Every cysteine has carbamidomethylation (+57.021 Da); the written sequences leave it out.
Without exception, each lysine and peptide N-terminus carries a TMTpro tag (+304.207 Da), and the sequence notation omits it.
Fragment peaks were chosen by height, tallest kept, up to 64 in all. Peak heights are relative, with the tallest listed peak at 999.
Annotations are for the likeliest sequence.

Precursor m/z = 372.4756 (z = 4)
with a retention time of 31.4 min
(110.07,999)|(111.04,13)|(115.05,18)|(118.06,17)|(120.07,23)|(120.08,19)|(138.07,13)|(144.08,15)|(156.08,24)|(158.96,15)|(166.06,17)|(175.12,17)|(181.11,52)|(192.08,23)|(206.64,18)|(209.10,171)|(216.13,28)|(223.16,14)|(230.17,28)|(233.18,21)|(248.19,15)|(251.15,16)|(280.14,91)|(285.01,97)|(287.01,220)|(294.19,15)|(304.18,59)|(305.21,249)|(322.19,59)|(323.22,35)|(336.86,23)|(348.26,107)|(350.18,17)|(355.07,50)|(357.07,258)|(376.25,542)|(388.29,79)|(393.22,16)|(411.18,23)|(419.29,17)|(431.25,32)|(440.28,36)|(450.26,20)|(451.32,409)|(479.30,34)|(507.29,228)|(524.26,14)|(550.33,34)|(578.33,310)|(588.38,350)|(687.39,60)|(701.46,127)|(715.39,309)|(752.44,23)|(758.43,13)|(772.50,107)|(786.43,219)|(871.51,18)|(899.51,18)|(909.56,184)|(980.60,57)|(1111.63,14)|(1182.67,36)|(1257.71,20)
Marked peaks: 451.32 y1, 588.38 y2, 701.46 y3, 772.50 y4, 909.56 y5, 980.60 y6, 1111.63 y7, 376.25 b1, 507.29 b2, 578.33 b3, 715.39 b4, 786.43 b5, 899.51 b6, 450.26 b6^2, 348.26 a1, 479.30 a2, 550.33 a3, 687.39 a4, 758.43 a5, 871.51 a6, 181.11 internal AH-28, 209.10 internal AH, 223.16 internal LH-28, 251.15 internal LH, 280.14 internal AHA, 322.19 internal HAL, 393.22 internal AHAL, 411.18 internal MAHA, 110.07 immonium H, 305.21 cleaved tag
Interpretation: AMAHALHK
Assignment confidence: very high
Alternatives: none close
Error: -0.2 ppm
Explained intensity: 78%
Bonds covered: 7 of 7
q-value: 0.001
Termini: one end was not made by the enzyme
Stretches of unproven order: none

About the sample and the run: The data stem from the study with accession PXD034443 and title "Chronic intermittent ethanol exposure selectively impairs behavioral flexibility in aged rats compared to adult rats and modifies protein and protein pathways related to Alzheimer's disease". The sample material stems from Rattus norvegicus. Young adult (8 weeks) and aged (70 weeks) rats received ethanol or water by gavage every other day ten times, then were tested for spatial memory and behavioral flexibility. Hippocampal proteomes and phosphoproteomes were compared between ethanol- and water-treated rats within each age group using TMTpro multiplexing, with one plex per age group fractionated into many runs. The enzyme used for digestion was trypsin. Mass spectrometer: Q Exactive HF.